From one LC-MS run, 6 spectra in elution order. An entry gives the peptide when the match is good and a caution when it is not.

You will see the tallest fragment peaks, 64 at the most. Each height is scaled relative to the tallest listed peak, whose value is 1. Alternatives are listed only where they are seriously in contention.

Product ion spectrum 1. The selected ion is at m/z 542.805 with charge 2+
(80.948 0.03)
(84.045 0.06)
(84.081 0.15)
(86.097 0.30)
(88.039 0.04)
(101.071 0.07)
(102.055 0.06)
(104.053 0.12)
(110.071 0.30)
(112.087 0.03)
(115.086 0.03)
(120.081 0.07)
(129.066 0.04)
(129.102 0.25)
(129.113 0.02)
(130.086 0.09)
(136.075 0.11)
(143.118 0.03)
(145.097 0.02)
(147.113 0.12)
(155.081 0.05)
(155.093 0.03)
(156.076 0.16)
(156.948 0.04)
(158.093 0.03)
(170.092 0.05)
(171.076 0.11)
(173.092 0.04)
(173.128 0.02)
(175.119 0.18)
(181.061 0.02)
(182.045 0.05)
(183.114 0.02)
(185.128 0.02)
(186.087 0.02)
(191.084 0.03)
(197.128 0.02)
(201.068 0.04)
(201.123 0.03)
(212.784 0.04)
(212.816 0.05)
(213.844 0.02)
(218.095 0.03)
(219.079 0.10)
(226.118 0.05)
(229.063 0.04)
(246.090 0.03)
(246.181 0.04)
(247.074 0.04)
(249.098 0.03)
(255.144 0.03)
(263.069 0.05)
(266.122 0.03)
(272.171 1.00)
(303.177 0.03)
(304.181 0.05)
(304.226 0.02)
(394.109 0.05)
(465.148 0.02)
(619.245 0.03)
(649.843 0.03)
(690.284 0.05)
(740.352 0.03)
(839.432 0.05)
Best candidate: unknown
Precursor neutral mass: 1083.595 Da

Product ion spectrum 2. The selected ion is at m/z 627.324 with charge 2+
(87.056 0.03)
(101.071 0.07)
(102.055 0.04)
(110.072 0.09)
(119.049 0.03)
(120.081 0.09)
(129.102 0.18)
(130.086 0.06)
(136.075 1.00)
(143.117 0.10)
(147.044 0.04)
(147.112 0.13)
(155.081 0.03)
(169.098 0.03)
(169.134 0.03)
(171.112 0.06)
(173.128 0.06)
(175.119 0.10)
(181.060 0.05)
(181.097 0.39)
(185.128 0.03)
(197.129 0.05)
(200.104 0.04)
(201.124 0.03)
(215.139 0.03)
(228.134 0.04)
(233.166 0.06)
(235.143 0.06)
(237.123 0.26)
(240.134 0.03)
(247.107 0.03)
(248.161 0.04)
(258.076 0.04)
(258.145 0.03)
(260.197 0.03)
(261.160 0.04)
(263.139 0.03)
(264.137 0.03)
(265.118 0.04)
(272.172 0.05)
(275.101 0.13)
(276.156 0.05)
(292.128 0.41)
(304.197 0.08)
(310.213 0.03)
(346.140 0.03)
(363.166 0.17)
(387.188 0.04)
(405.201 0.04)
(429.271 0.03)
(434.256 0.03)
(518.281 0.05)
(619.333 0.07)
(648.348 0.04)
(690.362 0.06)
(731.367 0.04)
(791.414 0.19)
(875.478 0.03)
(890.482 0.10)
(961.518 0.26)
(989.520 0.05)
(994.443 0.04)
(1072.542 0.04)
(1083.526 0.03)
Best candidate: TYNNLDVSVTK
Chance of being right: 0.75
Precursor neutral mass: 1252.633 Da
Assigned peaks:
(87.056 0.03) (N immonium)
(101.071 0.07) (?)
(102.055 0.04) (?)
(110.072 0.09) (?)
(119.049 0.03) (?)
(120.081 0.09) (?)
(129.102 0.18) (y1-H2O)
(130.086 0.06) (y1-NH3)
(136.075 1.00) (Y immonium)
(143.117 0.10) (?)
(147.044 0.04) (?)
(147.112 0.13) (y1)
(155.081 0.03) (?)
(169.098 0.03) (?)
(169.134 0.03) (?)
(171.112 0.06) (?)
(173.128 0.06) (?)
(175.119 0.10) (?)
(181.060 0.05) (?)
(181.097 0.39) (?)
(185.128 0.03) (?)
(197.129 0.05) (?)
(200.104 0.04) (?)
(201.124 0.03) (?)
(215.139 0.03) (?)
(228.134 0.04) (?)
(233.166 0.06) (?)
(235.143 0.06) (?)
(237.123 0.26) (a2)
(240.134 0.03) (?)
(247.107 0.03) (b2-H2O)
(248.161 0.04) (y2)
(258.076 0.04) (?)
(258.145 0.03) (?)
(260.197 0.03) (?)
(261.160 0.04) (?)
(263.139 0.03) (?)
(264.137 0.03) (?)
(265.118 0.04) (b2)
(272.172 0.05) (?)
(275.101 0.13) (?)
(276.156 0.05) (?)
(292.128 0.41) (?)
(304.197 0.08) (?)
(310.213 0.03) (?)
(346.140 0.03) (?)
(363.166 0.17) (?)
(387.188 0.04) (?)
(405.201 0.04) (?)
(429.271 0.03) (?)
(434.256 0.03) (y4)
(518.281 0.05) (?)
(619.333 0.07) (?)
(648.348 0.04) (y6)
(690.362 0.06) (?)
(731.367 0.04) (?)
(791.414 0.19) (?)
(875.478 0.03) (y8)
(890.482 0.10) (?)
(961.518 0.26) (?)
(989.520 0.05) (y9)
(994.443 0.04) (?)
(1072.542 0.04) (?)
(1083.526 0.03) (?)

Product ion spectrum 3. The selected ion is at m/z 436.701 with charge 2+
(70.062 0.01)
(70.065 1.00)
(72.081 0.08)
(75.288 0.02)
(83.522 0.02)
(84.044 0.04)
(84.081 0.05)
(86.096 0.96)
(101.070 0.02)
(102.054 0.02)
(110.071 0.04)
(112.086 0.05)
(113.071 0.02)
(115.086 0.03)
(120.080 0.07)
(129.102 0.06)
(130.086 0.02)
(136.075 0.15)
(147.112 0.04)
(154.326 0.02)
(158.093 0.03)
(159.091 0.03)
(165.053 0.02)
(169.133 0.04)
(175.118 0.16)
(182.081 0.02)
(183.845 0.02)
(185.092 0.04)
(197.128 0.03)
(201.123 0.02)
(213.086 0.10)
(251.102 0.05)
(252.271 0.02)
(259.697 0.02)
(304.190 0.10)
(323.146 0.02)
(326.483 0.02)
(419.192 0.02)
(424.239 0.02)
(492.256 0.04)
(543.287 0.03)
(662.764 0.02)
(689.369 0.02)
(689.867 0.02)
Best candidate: no confident match
Precursor neutral mass: 871.387 Da

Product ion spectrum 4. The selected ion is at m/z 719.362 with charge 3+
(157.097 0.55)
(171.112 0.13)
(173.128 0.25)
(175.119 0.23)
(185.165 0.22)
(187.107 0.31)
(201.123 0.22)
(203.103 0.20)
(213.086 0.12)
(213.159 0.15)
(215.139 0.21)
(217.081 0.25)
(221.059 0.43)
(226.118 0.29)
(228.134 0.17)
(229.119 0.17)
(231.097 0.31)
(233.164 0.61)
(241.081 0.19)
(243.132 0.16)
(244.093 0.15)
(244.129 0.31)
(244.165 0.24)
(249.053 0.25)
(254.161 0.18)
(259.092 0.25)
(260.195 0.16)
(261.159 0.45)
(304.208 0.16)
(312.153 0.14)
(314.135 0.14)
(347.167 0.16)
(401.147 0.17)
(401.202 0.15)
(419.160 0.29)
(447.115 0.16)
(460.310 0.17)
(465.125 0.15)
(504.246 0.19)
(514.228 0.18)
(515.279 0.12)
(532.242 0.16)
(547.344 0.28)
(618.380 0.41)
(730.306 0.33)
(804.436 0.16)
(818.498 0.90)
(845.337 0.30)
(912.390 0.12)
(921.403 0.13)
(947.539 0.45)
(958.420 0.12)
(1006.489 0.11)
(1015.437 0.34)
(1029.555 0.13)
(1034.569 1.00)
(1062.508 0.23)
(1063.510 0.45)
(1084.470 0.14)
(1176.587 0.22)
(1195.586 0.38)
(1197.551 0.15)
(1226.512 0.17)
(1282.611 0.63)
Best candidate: none found
Precursor neutral mass: 2155.064 Da
Part of the spectrum fits: GVSC(+58.01)SEVTASSLIK/2 at m/z 719.86, with 157.097 -> b2, 244.129 -> b3, 260.195 -> y2, 460.310 -> y4, 547.344 -> y5, 618.380 -> y6, 818.498 -> y8, 947.539 -> y9, 1034.569 -> y10, 1195.586 -> y11, 1282.611 -> y12

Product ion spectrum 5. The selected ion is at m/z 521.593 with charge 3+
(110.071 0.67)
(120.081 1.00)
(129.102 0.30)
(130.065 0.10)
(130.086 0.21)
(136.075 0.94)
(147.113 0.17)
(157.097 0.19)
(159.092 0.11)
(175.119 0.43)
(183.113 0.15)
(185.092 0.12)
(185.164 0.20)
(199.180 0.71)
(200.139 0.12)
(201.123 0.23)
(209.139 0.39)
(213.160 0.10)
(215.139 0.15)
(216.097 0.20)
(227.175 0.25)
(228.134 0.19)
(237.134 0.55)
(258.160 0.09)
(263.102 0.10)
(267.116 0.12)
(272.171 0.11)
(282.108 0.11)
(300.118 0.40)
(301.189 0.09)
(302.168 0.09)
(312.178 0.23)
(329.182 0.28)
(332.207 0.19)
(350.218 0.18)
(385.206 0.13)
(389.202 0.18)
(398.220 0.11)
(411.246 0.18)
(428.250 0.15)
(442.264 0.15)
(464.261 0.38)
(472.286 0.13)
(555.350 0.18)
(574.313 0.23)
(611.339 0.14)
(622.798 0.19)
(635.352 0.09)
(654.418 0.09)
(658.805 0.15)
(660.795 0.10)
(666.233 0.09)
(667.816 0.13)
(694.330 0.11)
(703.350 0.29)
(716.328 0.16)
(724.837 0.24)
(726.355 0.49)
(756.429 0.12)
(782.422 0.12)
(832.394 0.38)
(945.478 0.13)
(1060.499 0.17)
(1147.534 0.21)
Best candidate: not identified
Precursor neutral mass: 1561.757 Da

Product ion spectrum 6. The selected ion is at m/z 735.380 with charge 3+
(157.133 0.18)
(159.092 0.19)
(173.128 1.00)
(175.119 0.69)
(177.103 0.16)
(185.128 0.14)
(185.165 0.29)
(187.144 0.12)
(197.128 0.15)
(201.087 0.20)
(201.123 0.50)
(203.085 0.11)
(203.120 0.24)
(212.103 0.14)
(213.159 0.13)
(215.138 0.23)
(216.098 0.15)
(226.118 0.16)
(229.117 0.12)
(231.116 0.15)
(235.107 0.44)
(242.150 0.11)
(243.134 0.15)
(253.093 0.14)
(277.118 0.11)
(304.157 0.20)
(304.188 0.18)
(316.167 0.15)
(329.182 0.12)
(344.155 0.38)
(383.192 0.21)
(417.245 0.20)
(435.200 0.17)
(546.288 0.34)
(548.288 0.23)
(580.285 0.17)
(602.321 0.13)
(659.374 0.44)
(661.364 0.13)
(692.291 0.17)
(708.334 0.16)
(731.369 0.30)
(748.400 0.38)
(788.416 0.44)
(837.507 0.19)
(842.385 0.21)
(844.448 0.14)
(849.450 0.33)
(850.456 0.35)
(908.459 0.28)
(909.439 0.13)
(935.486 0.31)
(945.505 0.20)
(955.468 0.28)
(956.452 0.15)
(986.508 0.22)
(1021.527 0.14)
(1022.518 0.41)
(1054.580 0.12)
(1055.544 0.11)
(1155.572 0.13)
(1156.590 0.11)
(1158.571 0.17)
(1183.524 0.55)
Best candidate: unidentified
Precursor neutral mass: 2203.118 Da

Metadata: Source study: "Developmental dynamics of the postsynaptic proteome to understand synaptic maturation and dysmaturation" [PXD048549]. Organisms in this study: Callithrix jacchus and Mus musculus. Postsynaptic density purified by differential and sucrose gradient centrifugation; reduction, carboxymethylation, desalting, trypsin digestion; nano-LC C18 250 min gradient on Q Exactive HF-X, positive mode, top-10 data-dependent acquisition, label-free quantification. Conditions of this sample: health: normal; time: adult; extract: postsynaptic density fraction. The digest was prepared with trypsin. These are HCD spectra acquired on Q Exactive HF-X.